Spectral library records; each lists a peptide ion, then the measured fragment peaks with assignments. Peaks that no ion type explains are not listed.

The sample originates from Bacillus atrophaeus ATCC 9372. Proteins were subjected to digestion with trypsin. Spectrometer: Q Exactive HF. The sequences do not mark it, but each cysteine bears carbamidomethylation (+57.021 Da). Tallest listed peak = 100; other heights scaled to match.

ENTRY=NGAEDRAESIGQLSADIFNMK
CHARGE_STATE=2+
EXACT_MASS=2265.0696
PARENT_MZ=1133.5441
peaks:
242.150; 20 = internal QL | 278.153; 42 = y(2) | 300.155; 21 = internal ADI | 392.196; 58 = y(3) | 522.241; 21 = b(10)^2+ |
539.265; 68 = y(4) | 652.350; 69 = y(5) | 671.323; 25 = b(13)^2+ | 767.366; 22 = y(6) | 807.857; 25 = b(16)^2+ |
838.404; 17 = y(7) | 843.362; 50 = b(8) | 890.454; 40 = y(16)^2+ | 925.444; 43 = y(8) | 930.393; 19 = b(9) |
1043.474; 49 = b(10) | 1100.505; 16 = b(11) | 1124.542; 43 = prec-H2O^2+ | 1125.045; 100 = prec-NH3^2+ | 1223.603; 30 = y(11) |
1228.558; 41 = b(12) | 1341.633; 34 = b(13) | 1342.644; 34 = b(13) isotope | 1411.664; 22 = b(14)-NH3 | 1428.667; 30 = b(14) |
1499.693; 19 = b(15) | 1597.710; 22 = b(16)-NH3 | 1614.728; 91 = b(16) | 1727.815; 24 = b(17) | 1874.890; 44 = b(18)
Probability: 0.99